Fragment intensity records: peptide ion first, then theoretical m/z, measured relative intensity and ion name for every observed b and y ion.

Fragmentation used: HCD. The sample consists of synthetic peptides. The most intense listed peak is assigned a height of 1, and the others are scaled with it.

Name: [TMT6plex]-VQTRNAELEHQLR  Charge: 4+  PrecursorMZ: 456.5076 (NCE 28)
277.164/0.62 y4^2
288.203/0.25 y2
416.262/0.62 y3
450.267/0.25 b6^2
469.923/0.38 b10^3
512.609/0.12 b11^3
514.788/1.00 b7^2
553.320/0.38 y4
571.330/0.50 b8^2
635.851/0.88 b9^2

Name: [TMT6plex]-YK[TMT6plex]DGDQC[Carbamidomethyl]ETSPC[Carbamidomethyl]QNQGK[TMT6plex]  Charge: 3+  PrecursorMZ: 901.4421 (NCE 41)
375.749/0.05 b2^2
376.276/0.25 y1
393.234/0.13 b1
433.263/0.24 b3^2
433.297/0.52 y2
519.287/1.00 b5^2
561.356/0.33 y3
574.290/0.03 y8^2
583.316/0.18 b6^2
663.332/0.23 b7^2
675.399/0.35 y4
727.853/0.35 b8^2
750.491/0.08 b2
778.377/0.11 b9^2
803.457/0.18 y5
821.893/0.04 b10^2
865.518/0.24 b3
922.540/0.03 b4
963.488/0.14 y6
1037.567/0.31 b5
1060.541/0.29 y7
1071.485/0.03 b14^2
1147.573/0.08 y8
1165.625/0.07 b6
1454.699/0.05 b8

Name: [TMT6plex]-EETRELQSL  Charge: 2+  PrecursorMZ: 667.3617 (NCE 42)
132.102/0.45 y1
219.134/0.47 y2
347.193/0.09 y3
359.213/0.79 b1
373.206/0.55 b4^2
423.738/0.70 y7^2
437.727/0.51 b5^2
488.255/1.00 b2
494.269/0.19 b6^2
558.298/0.49 b7^2
589.303/0.53 b3
601.814/0.38 b8^2
745.420/0.17 y6
846.468/0.72 y7
874.447/0.06 b5
975.511/0.32 y8
987.531/0.08 b6
1115.589/0.06 b7

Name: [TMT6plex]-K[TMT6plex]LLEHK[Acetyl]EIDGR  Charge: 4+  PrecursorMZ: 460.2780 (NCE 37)
175.119/0.06 y1
232.140/0.77 y2
294.218/0.07 b1^2
347.167/0.24 y3
350.760/0.18 b2^2
360.571/0.05 b5^3
380.203/0.03 y6^2
407.302/0.28 b3^2
417.273/0.10 b6^3
448.733/0.05 y7^2
471.823/1.00 b4^2
536.324/0.02 b9^3
540.352/0.42 b5^2
587.428/0.03 b1
589.294/0.44 y5
625.405/0.04 b6^2
689.927/0.03 b7^2
700.512/0.02 b2
759.400/0.20 y6
813.596/0.03 b3
942.639/0.11 b4

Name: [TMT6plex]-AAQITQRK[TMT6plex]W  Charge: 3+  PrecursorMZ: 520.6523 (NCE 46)
205.097/0.01 y1
301.207/0.26 b1
372.244/0.52 b2
499.801/0.04 b7^2
500.303/1.00 b3
530.827/0.02 y6^2
562.355/0.22 y2
594.856/0.02 y7^2
613.387/0.19 b4
630.375/0.05 y8^2
714.435/0.08 b5
842.493/0.06 b6
846.515/0.01 y4
947.562/0.05 y5
998.594/0.04 b7
1060.646/0.09 y6

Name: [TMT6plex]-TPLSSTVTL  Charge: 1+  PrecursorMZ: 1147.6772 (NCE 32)
233.150/0.04 y2
331.218/1.00 b1
332.218/0.01 y3
428.271/0.01 b2
541.355/0.43 b3
628.387/0.44 b4
715.419/0.38 b5
816.466/0.70 b6
817.467/0.29 y8
915.535/0.66 b7
1016.583/0.33 b8

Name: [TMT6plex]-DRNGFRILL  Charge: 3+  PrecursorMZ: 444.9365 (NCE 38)
132.102/1.00 y1
245.186/0.47 y2
251.153/0.87 b2^2
308.174/0.27 b3^2
336.685/0.40 b4^2
345.197/1.00 b1
410.219/0.80 b5^2
488.270/0.27 b6^2
494.806/0.73 y8^2
501.298/0.20 b2
514.371/0.20 y4
544.812/0.07 b7^2
661.440/0.20 y5
718.461/0.47 y6
819.431/0.13 b5
832.504/0.27 y7

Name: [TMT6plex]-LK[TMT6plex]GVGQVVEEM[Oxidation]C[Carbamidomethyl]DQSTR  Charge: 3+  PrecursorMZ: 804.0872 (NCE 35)
175.119/0.14 y1
276.167/0.05 y2
343.254/0.07 b1
350.760/0.06 b2^2
363.199/0.06 y3
379.270/0.10 b3^2
428.805/0.17 b4^2
457.315/0.17 b5^2
491.257/0.43 y4
521.345/1.00 b6^2
570.879/0.69 b7^2
606.284/0.07 y5
620.413/0.40 b8^2
684.934/0.32 b9^2
700.512/0.03 b2
749.456/0.22 b10^2
757.534/0.03 b3
766.315/0.11 y6
822.973/0.02 b11^2
856.602/0.05 b4
913.350/0.04 y7
913.624/0.04 b5
960.502/0.03 b13^2
1041.682/0.11 b6
1042.393/0.05 y8
1118.571/0.02 b16^2
1140.750/0.06 b7
1171.435/0.08 y9
1239.819/0.04 b8
1270.504/0.06 y10
1368.861/0.02 b9
1497.904/0.01 b10
1554.652/0.01 y13

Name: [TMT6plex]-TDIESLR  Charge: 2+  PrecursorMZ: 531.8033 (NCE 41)
175.119/0.98 y1
288.203/0.10 y2
331.218/0.11 b1
375.235/0.45 y3
446.245/1.00 b2
504.278/0.09 y4
559.329/0.46 b3
617.362/0.77 y5
688.371/0.72 b4
732.389/0.15 y6
775.404/0.49 b5

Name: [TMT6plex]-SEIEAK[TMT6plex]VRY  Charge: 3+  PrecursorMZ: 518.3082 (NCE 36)
182.081/0.04 y1
317.202/0.09 b1
338.182/0.03 y2
433.276/0.33 y5^2
437.251/0.03 y3
446.245/0.53 b2
497.798/0.03 y6^2
554.340/0.25 y7^2
558.837/1.00 b6^2
559.329/0.65 b3
608.371/0.42 b7^2
618.861/0.28 y8^2
688.371/0.45 b4
759.409/0.08 b5
794.509/0.03 y4
865.546/0.04 y5
994.588/0.06 y6
1107.672/0.02 y7

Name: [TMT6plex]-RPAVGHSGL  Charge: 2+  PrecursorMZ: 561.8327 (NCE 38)
132.102/0.11 y1
189.123/0.12 y2
276.155/0.10 y3
355.729/0.23 b5^2
386.271/0.33 b1
413.214/0.13 y4
424.259/1.00 b6^2
467.775/0.53 b7^2
470.236/0.10 y5
496.285/0.53 b8^2
554.361/0.09 b3
569.304/0.04 y6
653.430/0.13 b4
710.451/0.42 b5
737.394/0.18 y8
847.510/0.13 b6